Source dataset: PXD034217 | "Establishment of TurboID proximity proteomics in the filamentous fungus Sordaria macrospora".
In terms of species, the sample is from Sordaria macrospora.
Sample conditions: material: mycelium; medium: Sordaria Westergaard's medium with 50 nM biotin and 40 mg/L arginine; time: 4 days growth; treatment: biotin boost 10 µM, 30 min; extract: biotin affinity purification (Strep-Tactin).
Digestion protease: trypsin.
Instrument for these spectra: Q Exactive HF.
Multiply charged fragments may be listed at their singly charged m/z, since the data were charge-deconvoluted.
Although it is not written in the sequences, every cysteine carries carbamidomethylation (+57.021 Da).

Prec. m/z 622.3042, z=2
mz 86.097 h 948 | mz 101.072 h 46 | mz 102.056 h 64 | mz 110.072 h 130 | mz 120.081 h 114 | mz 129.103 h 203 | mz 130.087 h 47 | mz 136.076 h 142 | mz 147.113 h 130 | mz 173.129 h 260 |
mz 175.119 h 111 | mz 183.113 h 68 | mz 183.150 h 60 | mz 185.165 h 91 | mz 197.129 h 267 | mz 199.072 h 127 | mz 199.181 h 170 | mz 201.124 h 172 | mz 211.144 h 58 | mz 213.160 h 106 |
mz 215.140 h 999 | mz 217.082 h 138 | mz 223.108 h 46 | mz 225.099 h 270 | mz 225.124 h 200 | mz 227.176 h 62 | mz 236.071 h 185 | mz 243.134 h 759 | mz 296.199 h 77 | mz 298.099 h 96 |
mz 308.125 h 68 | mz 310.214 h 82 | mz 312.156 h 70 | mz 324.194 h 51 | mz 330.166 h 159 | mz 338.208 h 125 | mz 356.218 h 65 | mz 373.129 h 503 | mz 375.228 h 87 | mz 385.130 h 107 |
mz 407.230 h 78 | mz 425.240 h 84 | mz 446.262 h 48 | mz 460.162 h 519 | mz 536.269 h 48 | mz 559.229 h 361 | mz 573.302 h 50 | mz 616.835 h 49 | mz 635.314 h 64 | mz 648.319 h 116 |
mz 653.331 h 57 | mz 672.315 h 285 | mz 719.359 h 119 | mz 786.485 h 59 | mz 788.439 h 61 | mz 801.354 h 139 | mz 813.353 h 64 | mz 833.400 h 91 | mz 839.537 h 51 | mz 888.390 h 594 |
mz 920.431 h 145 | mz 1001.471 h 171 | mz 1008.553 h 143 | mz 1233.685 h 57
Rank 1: ELISEIVSHCG - 99%
Chemical formula: C52H86N14O19S
Monoisotopic mass: 1242.5914 Da
Error: +1.9 ppm
Explained intensity: 74%
Bonds covered: 8 of 10
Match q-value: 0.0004
From protein: Adenylyl cyclase-associated protein (SMACR_01847, A0A8S9A8E0)
Residues: 513-523
Protein's organism: Sordaria macrospora
Stretches of unproven order: E1-L2, C10-G11
Fragment ions: Imm-L/I = 86.097; a1+ = 102.056; Imm-H = 110.072; int(IS-CO) = 173.129; int(IS-H2O) = 183.113; int(IV-CO) = 185.165; int(SE-H2O) = 199.072; int(LI-CO) = 199.181; int(IS) = 201.124; int(IV) = 213.160; a2+ = 215.140; int(SE) = 217.082; int(SH) = 225.099; b2-H2O+ = 225.124; int(LI) = 227.176; y2+ = 236.071; b2+ = 243.134; int(HC) = 298.099; int(ISE-H2O) = 312.156; int(ISE) = 330.166; b3-H2O+ = 338.208; b3+ = 356.218; y3+ = 373.129; int(SHC) = 385.130; b4-H2O+ = 425.240; y4+ = 460.162; y5+ = 559.229; y6+ = 672.315; y7+ = 801.354; y8+ = 888.390; y9+ = 1001.471